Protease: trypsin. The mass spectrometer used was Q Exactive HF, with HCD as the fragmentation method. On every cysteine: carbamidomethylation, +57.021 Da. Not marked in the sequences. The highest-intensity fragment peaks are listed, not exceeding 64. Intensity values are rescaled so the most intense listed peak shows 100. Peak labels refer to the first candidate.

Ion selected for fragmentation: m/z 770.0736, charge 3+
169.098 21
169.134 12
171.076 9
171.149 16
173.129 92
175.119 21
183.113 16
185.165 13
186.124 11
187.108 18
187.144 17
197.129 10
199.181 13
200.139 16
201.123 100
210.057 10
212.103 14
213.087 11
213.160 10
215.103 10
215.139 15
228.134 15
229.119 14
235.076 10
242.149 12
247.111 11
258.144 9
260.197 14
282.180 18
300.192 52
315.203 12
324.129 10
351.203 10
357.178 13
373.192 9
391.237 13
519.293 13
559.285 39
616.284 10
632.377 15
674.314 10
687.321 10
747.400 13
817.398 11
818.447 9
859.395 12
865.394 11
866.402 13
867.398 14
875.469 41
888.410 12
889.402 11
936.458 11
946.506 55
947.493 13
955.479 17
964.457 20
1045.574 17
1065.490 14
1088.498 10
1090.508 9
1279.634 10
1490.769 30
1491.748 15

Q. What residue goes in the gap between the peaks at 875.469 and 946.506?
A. Gap: 71.037 | Match: alanine (A) | Residue mass: 71.037

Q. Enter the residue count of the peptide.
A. Residues: 22.

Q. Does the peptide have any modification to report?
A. Yes - oxidation on M5.

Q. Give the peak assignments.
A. 260.197 = y2, 391.237 = y3, 519.293 = y4, 632.377 = y5, 747.400 = y6, 875.469 = y8, 946.506 = y9, 1045.574 = y10, 955.479 = y18++, 201.123 = b2, 300.192 = b3, 818.447 = b8, 1490.769 = b15, 183.113 = b2-H2O, 282.180 = b3-H2O, 173.129 = a2, 185.165 = int IV-CO, 186.124 = int GK, 212.103 = int PN, 213.160 = int IV, 228.134 = int VAG, 229.119 = int DI, 235.076 = int M(+15.99)S, 242.149 = int IQ, 247.111 = int VM(+15.99), 357.178 = int DIQ, 373.192 = int IQM

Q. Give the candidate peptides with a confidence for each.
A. SIVVM(+15.99)SGKPNSFVAGADIQMIK
Estimated confidence: firm

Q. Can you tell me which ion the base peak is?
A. m/z 201.123 is b2: the first 2 residues (SI), charge 1+.

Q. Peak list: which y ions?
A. y2, y3, y4, y5, y6, y8, y9, y10 and y18.

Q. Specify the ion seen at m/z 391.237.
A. The identity of the m/z 391.237 peak is y3: the last 3 residues (MIK), charge 1+.

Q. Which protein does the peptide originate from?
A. Trifunctional enzyme subunit alpha, mitochondrial (ech-1.2, Q9GYT0, Caenorhabditis elegans), residues 105 to 126.